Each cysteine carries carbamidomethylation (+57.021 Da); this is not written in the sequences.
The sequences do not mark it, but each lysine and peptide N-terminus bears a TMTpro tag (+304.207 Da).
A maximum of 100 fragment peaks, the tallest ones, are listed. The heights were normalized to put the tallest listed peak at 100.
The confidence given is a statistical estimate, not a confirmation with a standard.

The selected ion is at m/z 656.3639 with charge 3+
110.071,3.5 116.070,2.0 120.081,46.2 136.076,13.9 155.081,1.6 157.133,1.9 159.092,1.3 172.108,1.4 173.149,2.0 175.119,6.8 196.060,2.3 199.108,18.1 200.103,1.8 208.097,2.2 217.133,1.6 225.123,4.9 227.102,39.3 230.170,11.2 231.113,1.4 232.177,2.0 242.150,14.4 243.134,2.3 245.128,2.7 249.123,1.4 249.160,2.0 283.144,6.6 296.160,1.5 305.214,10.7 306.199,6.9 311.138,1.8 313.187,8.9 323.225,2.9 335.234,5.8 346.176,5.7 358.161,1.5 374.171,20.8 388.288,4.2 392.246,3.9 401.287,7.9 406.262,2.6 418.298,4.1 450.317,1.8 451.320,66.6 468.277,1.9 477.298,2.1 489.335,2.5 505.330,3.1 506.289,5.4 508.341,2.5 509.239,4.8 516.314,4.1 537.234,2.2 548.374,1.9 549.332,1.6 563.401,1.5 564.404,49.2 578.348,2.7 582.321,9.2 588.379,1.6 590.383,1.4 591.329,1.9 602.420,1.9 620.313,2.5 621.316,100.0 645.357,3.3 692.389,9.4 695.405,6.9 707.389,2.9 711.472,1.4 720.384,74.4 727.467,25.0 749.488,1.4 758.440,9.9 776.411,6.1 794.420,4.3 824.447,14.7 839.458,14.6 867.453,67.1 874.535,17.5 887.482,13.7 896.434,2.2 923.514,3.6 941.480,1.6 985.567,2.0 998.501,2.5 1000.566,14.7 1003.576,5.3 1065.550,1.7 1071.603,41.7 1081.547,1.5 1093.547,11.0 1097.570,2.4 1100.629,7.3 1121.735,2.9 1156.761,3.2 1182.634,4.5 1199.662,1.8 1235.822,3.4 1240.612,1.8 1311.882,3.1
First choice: SNDVFPEFYLK
Match probability: 99%
Formula: C81[13C]14H141N15[15N]4O25
Intensity explained: 66%
Cleavages seen: 10 of 10
Specificity: one end was not made by the enzyme
Order not fixed by the main ion series: none
Annotated peaks: 621.316 b3 | 720.384 b4 | 867.453 b5 | 451.320 y1 | 564.404 y2 | 120.081 F immonium | 227.102 internal-PE | 727.467 y3 | 374.171 internal-FPE | 199.108 internal-PE-CO | 874.535 y4 | 839.458 a5 | 136.076 Y immonium | 1093.547 b7 | 305.214 intact tag | 692.389 a4 | 1100.629 y6 | 283.144 internal-FY-CO | 506.289 b2 | 1003.576 y5 | 392.246 b1 | 245.128 internal-FP | 537.234 internal-PEFY | 985.567 y5-H2O | 311.138 internal-FY | 1240.612 b8 | 1065.550 a7 | 217.133 internal-FP-CO

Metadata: Source organism: Mus musculus. Recorded for this sample: material: chondrocytes; extract: total protein (unenriched); fraction: 07. Enzymatic digestion was performed using trypsin. Instrument | Orbitrap Fusion Lumos.